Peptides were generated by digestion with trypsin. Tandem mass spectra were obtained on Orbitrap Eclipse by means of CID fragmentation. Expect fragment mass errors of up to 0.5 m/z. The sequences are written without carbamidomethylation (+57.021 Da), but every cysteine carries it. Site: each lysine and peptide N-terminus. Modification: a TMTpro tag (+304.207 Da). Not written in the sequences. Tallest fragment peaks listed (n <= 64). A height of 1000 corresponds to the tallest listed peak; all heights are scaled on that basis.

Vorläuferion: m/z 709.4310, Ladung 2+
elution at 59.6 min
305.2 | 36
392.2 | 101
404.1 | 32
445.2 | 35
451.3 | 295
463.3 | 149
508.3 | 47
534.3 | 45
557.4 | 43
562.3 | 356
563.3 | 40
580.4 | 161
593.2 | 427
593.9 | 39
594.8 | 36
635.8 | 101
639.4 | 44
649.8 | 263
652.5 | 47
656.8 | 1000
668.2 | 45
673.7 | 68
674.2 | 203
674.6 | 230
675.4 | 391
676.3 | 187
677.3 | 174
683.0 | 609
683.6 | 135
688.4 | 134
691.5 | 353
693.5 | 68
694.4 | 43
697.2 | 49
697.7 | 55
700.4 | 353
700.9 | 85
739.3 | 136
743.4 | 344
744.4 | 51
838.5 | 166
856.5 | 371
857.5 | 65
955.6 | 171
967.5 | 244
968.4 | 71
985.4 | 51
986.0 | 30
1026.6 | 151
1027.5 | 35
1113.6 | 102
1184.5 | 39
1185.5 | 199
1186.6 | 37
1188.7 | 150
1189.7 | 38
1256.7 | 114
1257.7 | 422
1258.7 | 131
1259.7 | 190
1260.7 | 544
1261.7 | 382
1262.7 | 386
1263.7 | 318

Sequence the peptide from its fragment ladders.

The 2+ precursor at m/z 709.4310 corresponds to a neutral mass of 1416.847 Da.

The y ladder begins at 19.018 (water plus a proton) and is read from the C-terminus:
y1 451.3: +432.3 = K(+304.21)
y2 580.4: +129.1 = E
y3 743.4: +163.0 = Y
y4 856.5: +113.1 = L/I
y5 955.6: +99.1 = V
y6 1026.6: +71.0 = A
The last y ion falls 391.3 short of MH+, which corresponds to S with the terminal +304.21

b-ion ladder, read starting at the N-terminus, from a single proton (1.007):
b1 392.2: +391.2 = S with the terminal +304.21
b2 463.3: +71.1 = A
b3 562.3: +99.0 = V
b4 675.4: +113.1 = L/I
b5 838.5: +163.1 = Y
b6 967.5: +129.0 = E
From the last b ion to the whole peptide (MH+, less water): 432.3 = K(+304.21)

It matches SAVIYEK, which is 1416.847 Da by calculation. Caveat: nothing in these steps tells L from I.

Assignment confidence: 99%
Assignments: 675.4 (b4), 856.5 (y4), 562.3 (b3), 700.4 (precursor-H2O^2+), 743.4 (y3), 451.3 (y1), 967.5 (b6), 676.3 (b4 isotope), 955.6 (y5), 838.5 (b5), 580.4 (y2), 1026.6 (y6), 463.3 (b2), 392.2 (b1), 968.4 (b6 isotope), 857.5 (y4 isotope), 744.4 (y3 isotope), 534.3 (a3), 445.2 (b2-H2O), 1027.5 (y6 isotope)